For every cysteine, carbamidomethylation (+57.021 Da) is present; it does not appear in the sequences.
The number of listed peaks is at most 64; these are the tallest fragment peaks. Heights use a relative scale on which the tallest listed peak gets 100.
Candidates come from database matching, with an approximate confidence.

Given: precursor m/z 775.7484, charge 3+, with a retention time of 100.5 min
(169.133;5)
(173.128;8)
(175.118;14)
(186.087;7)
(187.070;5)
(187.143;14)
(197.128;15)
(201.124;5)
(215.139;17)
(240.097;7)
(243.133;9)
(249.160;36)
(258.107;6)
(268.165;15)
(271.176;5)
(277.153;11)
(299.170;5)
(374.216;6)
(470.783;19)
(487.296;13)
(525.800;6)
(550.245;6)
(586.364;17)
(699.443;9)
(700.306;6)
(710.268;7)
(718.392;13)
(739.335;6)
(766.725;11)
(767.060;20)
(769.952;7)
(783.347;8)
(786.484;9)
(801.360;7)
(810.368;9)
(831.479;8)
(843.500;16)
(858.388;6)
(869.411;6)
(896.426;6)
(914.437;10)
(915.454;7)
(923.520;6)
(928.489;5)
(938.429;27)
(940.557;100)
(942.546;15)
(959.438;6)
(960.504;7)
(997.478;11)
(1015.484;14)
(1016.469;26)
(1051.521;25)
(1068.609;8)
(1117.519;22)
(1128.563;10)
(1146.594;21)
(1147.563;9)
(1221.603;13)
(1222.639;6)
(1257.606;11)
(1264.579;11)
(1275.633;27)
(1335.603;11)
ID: EEGDKEIITIEQPGSIVLQAR, probability 99%
Modifications: none; Formula: C100H169N27O36; Theoretical neutral mass: 2324.2224 Da; Precursor mass error: +0.4 ppm; Share of listed intensity explained: 37%; Bond coverage: 13 of 20; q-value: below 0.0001; Protein match: Beta sliding clamp (BATR1942_18620, A0ABM5M3C4); Location: 60-80; Taxon: Bacillus atrophaeus; Stretches of unproven order: E1-I7, Q19-A20
Peak assignments: 940.56 -> y9, 470.78 -> y9++, 586.36 -> y5, 843.50 -> y8, 175.12 -> y1, 1015.48 -> b9, 487.30 -> y4, 1257.61 -> b11, 997.48 -> b9-H2O, 1128.56 -> b10, 914.44 -> b8, 786.48 -> y7, 699.44 -> y6, 1068.61 -> y10, 783.35 -> b7-H2O, 801.36 -> b7, 525.80 -> y10-H2O++, 896.43 -> b8-H2O, 374.22 -> y3, 923.52 -> y9-NH3

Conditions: Sample from Bacillus atrophaeus ATCC 9372. Recorded for this sample: strain: ATCC 9372; material: spores; extract: SDS-PAGE single band, trypsin digest. For digestion, trypsin was used. MS/MS acquired on Q Exactive HF.